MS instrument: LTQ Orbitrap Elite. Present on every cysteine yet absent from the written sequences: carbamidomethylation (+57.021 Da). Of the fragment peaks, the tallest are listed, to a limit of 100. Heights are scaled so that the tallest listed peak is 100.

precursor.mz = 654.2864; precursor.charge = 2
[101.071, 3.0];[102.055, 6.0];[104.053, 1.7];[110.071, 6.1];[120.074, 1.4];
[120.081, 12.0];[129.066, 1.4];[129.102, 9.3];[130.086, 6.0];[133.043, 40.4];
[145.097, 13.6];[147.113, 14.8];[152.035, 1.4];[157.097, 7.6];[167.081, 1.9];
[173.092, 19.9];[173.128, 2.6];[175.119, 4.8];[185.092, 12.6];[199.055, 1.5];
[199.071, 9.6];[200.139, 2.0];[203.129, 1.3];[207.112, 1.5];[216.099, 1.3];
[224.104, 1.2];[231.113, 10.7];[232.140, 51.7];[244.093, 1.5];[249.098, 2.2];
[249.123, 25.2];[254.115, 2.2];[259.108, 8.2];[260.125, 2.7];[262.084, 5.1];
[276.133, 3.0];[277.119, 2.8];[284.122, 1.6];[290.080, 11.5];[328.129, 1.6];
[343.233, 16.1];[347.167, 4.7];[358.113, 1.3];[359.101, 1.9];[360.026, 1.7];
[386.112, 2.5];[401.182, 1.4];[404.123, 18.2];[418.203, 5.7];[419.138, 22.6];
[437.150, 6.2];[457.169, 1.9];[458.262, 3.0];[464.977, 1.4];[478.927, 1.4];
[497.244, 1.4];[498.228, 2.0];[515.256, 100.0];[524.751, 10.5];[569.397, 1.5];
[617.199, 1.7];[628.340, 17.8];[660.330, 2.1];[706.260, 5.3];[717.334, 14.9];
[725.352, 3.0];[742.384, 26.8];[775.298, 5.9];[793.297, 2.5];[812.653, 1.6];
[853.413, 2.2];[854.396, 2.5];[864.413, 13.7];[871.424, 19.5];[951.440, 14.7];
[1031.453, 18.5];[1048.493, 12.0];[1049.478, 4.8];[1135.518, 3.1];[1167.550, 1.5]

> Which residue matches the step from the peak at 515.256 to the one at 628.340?
A gap of 113.084 fits leucine or isoleucine (L/I), residue mass 113.084.

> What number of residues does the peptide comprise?
11 residues in total.

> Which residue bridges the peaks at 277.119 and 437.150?
Between the peaks lies a gap of 160.031, matching cysteine (C) with carbamidomethylation, for which the residue mass is 160.031.

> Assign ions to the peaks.
175.12 y1 +R, 232.14 y2 +G, 347.17 y3 +D, 418.20 y4 +A, 515.26 y5 +P, 628.34 y6 +L, 742.38 y7 +N, 871.42 y8 +E, 1031.45 y9 +C, 277.12 b2 +EF, 437.15 b3 +C, 401.18 y4-NH3, 497.24 y5-H2O, 498.23 y5-NH3, 725.35 y7-NH3, 853.41 y8-H2O, 854.40 y8-NH3, 259.11 b2-H2O, 419.14 b3-H2O, 775.30 b6-H2O, 102.06 a1, 249.12 a2, 216.10 int. EN-CO, 244.09 int. EN, 262.08 int. CE-CO, 284.12 int. PAD, 290.08 int. CE, 386.11 int. CEN-H2O, 404.12 int. CEN, 120.08 imm. F, 133.04 imm. C(cam)

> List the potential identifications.
1. EFCENLPADGR (99%)

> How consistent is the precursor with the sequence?
The theoretical value, m/z 654.2879, yields a relative error of -2.3 ppm.